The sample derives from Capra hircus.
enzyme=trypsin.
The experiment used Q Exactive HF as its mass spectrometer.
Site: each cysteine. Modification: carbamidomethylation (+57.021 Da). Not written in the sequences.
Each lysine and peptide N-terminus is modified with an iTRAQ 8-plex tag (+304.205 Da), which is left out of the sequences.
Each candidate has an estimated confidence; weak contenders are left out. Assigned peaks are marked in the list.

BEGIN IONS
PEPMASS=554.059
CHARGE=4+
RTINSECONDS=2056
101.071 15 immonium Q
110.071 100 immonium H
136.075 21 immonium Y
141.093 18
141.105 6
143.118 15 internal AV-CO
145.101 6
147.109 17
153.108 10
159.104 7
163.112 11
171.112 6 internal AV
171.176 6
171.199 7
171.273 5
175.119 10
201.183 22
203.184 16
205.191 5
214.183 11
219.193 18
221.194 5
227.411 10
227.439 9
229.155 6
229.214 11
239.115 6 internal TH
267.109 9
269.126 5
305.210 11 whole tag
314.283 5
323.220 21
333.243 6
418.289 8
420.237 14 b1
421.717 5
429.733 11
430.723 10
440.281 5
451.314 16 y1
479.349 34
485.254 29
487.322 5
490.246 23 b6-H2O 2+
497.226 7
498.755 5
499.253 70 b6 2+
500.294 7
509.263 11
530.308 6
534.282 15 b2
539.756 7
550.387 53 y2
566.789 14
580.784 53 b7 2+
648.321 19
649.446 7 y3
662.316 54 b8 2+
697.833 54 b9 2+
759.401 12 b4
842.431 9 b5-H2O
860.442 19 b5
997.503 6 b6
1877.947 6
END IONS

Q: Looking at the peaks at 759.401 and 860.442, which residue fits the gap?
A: The gap is 101.041, which matches threonine (T), residue mass 101.048.

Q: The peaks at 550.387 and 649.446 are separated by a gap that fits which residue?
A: The residue matching the gap of 99.059 is valine (V), residue mass 99.068.

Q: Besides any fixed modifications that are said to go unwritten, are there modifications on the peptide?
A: No, nothing to report.

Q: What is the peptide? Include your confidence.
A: DNPQTHYYAVAVVK - 99%

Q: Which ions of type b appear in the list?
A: b1, b2, b4, b5, b6, b7, b8 and b9.

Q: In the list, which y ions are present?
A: y1, y2 and y3.